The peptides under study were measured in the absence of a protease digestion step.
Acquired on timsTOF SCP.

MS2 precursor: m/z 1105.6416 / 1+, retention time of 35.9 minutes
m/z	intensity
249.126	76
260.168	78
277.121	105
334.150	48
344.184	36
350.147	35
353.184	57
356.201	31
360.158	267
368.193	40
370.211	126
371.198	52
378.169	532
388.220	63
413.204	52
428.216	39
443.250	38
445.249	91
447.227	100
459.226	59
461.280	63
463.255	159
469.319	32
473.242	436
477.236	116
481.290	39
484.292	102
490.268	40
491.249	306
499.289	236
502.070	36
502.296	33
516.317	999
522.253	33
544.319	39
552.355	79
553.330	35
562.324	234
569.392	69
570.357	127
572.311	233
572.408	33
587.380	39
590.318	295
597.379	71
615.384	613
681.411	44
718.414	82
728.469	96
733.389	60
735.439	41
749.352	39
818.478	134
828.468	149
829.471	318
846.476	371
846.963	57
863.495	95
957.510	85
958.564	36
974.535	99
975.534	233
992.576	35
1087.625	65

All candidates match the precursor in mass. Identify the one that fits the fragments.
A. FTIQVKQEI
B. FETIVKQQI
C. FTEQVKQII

B, FETIVKQQI.

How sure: 0.99
Annotation: 516.32 (y4+), 615.38 (y5+), 378.17 (b3+), 473.24 (b4-H2O+), 846.48 (b7+), 491.25 (b4+), 590.32 (b5+), 499.29 (y4-NH3+), 562.32 (a5+), 572.31 (b5-H2O+), 463.26 (a4+), 828.47 (b7-H2O+), 818.48 (a7+), 370.21 (y3-H2O+), 277.12 (b2+), 484.29 (int(VKQQ)), 974.54 (b8+), 728.47 (y6+), 957.51 (b8-NH3+), 718.41 (b6+), 249.13 (a2+), 1087.63 (p-H2O+), 388.22 (y3+), 443.25 (int(ETIV)), 958.56 (y8+), 344.18 (int(ETI)), 469.32 (int(IVKQ))